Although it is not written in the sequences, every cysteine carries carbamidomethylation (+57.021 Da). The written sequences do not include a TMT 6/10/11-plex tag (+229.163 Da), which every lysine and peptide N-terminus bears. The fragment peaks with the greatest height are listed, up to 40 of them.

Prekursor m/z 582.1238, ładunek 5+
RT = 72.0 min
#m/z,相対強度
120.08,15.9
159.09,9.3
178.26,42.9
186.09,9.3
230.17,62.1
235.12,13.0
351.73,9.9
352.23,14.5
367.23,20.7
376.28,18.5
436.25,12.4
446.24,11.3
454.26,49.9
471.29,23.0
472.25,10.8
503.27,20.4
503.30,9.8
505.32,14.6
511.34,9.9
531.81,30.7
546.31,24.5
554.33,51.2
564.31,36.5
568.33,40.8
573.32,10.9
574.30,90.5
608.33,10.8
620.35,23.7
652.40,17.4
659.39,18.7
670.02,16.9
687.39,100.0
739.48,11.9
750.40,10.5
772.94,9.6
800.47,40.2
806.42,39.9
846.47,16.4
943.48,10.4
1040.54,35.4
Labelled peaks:
376.28 y1
505.32 y2
620.35 y3
806.42 y4
943.48 y5
472.25 y5^2+
1040.54 y6
772.94 y8^2+
846.47 y9^2+
608.33 y10^3+
670.02 y12^3+
446.24 b2
503.27 b3
574.30 b4
687.39 b5
800.47 b6
546.31 a4
659.39 a5
186.09 int NA
235.12 int PH
652.40 int FFK
120.08 F immonium
159.09 W immonium
230.17 intact tag
Shortlist:
1. TDGALLVNAMFFKPHWDEK: 99%
Formula: C127[13C]12H211N28[15N]3O34S
Theoretical neutral mass: 2905.5769 Da
Backbone bonds with an ion: 15 of 18
Neutral mass: 2905.583 Da
Stretches of unproven order: T1-D2, N8-A9, F12-K13

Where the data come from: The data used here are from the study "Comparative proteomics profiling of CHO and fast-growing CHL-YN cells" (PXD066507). Organism(s): Cricetulus griseus. Sample details: tmt channels: CHO-K1-IgG cells, CHL-YN-IgG cells, lung tissue (triplicates); fraction: 24. The proteins underwent trypsin digestion. Instrument: Orbitrap Fusion Lumos (fragmentation by HCD).